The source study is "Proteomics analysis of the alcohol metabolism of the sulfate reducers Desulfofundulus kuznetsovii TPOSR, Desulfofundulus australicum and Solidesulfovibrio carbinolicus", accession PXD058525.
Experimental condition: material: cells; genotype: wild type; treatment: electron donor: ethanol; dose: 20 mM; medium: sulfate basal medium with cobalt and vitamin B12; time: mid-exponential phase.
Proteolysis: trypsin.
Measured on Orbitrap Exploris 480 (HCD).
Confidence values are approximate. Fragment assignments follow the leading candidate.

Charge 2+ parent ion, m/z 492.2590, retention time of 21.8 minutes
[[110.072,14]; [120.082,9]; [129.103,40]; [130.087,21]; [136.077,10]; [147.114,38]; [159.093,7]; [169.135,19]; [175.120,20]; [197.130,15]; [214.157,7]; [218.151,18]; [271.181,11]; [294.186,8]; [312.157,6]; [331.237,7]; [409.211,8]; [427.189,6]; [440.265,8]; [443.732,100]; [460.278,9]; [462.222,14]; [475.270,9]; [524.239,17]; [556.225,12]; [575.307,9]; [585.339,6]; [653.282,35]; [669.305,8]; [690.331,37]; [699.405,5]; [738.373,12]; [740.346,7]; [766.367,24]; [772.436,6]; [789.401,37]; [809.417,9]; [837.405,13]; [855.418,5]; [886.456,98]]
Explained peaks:
147.11,y(1)
218.15,y(2)
331.24,y(3)
460.28,y(4)
575.31,y(5)
690.33,y(6)
789.40,y(7)
886.46,y(8)
443.73,y(8)(2+)
294.19,b(3)
409.21,b(4)
524.24,b(5)
653.28,b(6)
766.37,b(7)
837.41,b(8)
129.10,y(1)-H2O
130.09,y(1)-NH3
738.37,a(7)
169.14,internal PV-CO
197.13,internal PV
312.16,internal PVD
556.23,internal PVDDE
Rank 1: PPVDDELAK
Match confidence: confident, 99%
Could also be: none found
Elemental formula: C43H70N10O16; Calculated mass: 982.4971 Da; Precursor error: +6.4 ppm; Matched intensity: 78%; Bond coverage: 8 of 8; Observed mass: 982.503 Da; Cleavage: one end was not made by the enzyme; Order not shown by the fragments: none